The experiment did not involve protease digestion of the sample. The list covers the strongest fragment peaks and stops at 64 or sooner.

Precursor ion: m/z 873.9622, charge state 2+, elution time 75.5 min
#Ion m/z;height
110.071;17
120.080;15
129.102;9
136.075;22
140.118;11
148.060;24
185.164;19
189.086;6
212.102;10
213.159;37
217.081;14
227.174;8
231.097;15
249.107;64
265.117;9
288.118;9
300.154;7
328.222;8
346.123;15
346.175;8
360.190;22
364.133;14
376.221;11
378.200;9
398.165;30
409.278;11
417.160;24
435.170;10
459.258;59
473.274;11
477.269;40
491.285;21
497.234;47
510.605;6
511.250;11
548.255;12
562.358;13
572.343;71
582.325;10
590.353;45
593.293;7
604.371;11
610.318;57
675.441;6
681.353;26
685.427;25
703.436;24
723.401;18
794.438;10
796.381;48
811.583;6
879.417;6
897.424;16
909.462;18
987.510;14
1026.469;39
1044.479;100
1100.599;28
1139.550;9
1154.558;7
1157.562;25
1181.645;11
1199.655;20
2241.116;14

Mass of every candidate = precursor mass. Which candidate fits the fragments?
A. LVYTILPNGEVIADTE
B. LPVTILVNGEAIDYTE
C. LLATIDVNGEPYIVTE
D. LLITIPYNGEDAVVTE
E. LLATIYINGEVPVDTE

The answer is A. Matched b and y ions by option: 14 for A, 2 for B, 3 for C, 3 for D and 4 for E.

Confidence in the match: 0.99
Marked peaks:
148.060: y1
249.107: y2
364.133: y3
435.170: y4
548.255: y5
1044.479: y10
1157.562: y11
213.159: b2
376.221: b3
477.269: b4
590.353: b5
703.436: b6
1100.599: b10
1199.655: b11
231.097: y2-H2O
346.123: y3-H2O
417.160: y4-H2O
1026.469: y10-H2O
1139.550: y11-H2O
459.258: b4-H2O
572.343: b5-H2O
685.427: b6-H2O
1181.645: b11-H2O
185.164: a2
562.358: a5
675.441: a6
189.086: int(DT-CO)
212.102: int(PN)
217.081: int(DT)
227.174: int(IL)
265.117: int(YT)
288.118: int(ADT)
300.154: int(IAD)
328.222: int(TIL)
360.190: int(YTI-H2O)
378.200: int(YTI)
398.165: int(PNGE)
491.285: int(YTIL)
497.234: int(PNGEV)
610.318: int(PNGEVI)
136.075: immonium Y